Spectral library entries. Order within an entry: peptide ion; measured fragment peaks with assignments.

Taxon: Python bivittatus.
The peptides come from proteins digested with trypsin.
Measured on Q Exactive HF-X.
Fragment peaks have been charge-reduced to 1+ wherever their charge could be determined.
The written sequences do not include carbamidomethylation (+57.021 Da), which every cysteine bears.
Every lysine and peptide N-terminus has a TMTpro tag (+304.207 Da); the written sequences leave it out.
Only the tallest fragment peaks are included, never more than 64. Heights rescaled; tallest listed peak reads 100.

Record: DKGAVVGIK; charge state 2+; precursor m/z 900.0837
230.17, 6.2 / 232.18, 1.5 / 233.18, 3.4 / 305.21, 2.9 intact tag / 388.29, 1.3 / 420.24, 3.9 b1 / 451.32, 10.9 y1 / 564.40, 1.9 y2 / 621.43, 10.5 y3 / 720.49, 5.4 y4 /
819.56, 2.3 y5 / 852.54, 3.0 b2 / 909.56, 1.8 b3 / 947.62, 2.7 y7 / 952.61, 1.4 a4 / 980.60, 5.1 b4 / 1017.60, 1.9 / 1022.62, 2.7 / 1051.68, 2.4 a5 / 1079.67, 10.5 b5 /
1150.75, 1.1 a6 / 1178.74, 10.9 b6 / 1188.70, 1.5 / 1192.72, 2.3 / 1218.79, 2.6 / 1224.80, 3.6 / 1235.76, 7.0 b7 / 1320.85, 1.4 a8 / 1334.81, 1.0 / 1348.84, 7.8 b8 /
1366.86, 1.0 / 1379.92, 8.9 y8 / 1413.87, 1.2 / 1494.95, 3.4 / 1566.99, 2.8 / 1569.99, 3.7 / 1621.00, 2.2 / 1625.02, 2.4 / 1638.02, 26.1 / 1643.03, 39.6 /
1671.03, 1.0 / 1781.15, 2.6 / 1799.16, 100.0 precursor
Confidence: very strong

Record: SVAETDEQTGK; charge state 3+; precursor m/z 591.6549
110.07, 38.6 / 136.08, 3.4 / 140.07, 3.4 / 175.12, 4.2 / 185.06, 3.3 / 185.09, 6.4 / 195.08, 9.4 / 199.07, 3.9 int TD-H2O / 201.09, 9.4 int AE / 212.10, 4.9 /
213.09, 12.7 / 217.08, 25.0 int TD / 230.17, 12.4 / 232.18, 3.0 / 233.18, 8.2 / 240.10, 11.1 int EQ-H2O / 245.08, 18.2 int DE / 254.67, 4.7 y2++ / 258.11, 4.1 int EQ / 281.68, 4.5 /
284.12, 5.4 / 305.21, 15.8 intact tag / 310.10, 4.4 / 323.23, 24.7 / 324.12, 3.1 / 328.11, 6.1 int ETD-H2O / 346.12, 8.6 int ETD / 351.22, 5.2 / 351.71, 5.9 / 374.24, 3.5 /
388.29, 9.2 / 392.25, 19.6 b1 / 396.73, 3.3 / 451.32, 39.5 y1 / 463.32, 5.7 a2 / 473.30, 6.5 b2-H2O / 491.32, 54.8 b2 / 508.34, 100.0 y2 / 534.36, 3.6 a3 / 552.37, 6.3 /
562.35, 69.8 b3 / 609.39, 65.2 y3 / 614.38, 5.9 / 663.40, 8.3 a4 / 674.42, 5.0 / 691.39, 79.0 b4 / 702.41, 7.0 / 719.44, 13.0 y4-H2O / 720.42, 11.9 y4-NH3 / 737.45, 6.5 y4 /
774.43, 18.2 b5-H2O / 792.44, 18.0 b5 / 831.45, 4.7 / 889.46, 12.8 b6-H2O / 907.47, 50.8 b6 / 918.60, 10.1 / 946.60, 30.6 / 963.51, 3.0 y6-H2O / 1008.52, 4.5 a7 / 1018.50, 3.2 b7-H2O /
1036.51, 19.7 b7 / 1055.66, 4.8 / 1083.66, 10.5 / 1166.69, 4.3
Confidence: very strong